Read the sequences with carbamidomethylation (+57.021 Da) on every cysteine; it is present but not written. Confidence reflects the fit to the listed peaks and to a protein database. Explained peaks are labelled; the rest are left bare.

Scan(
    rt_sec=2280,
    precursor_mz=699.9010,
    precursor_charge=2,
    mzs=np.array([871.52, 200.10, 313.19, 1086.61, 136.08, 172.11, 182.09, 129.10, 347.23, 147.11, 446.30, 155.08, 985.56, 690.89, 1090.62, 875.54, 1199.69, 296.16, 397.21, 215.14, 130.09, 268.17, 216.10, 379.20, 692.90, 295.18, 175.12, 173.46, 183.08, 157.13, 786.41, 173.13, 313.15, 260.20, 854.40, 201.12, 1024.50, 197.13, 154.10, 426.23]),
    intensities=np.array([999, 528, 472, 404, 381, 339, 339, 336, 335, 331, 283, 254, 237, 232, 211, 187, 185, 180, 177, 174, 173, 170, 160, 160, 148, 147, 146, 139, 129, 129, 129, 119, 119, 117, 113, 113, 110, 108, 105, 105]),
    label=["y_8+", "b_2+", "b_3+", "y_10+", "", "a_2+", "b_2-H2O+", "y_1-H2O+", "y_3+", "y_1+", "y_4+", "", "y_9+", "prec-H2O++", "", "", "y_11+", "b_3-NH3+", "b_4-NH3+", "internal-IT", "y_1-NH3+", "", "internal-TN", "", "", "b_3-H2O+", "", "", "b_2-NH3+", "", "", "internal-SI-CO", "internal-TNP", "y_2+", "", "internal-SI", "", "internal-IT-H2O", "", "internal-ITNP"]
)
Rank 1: QAITNPNTIVSIK (very high)
Elemental formula: C61H107N17O20
Theoretical neutral mass: 1397.7878 Da
Precursor mass error: -0.3 ppm
Share of listed intensity explained: 74%
Bonds covered: 8 of 12
Neutral mass: 1397.787 Da

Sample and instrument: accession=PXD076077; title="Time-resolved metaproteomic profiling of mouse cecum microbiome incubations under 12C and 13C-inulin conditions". Digestion was done with trypsin. How were the spectra acquired? On Orbitrap Fusion, using HCD.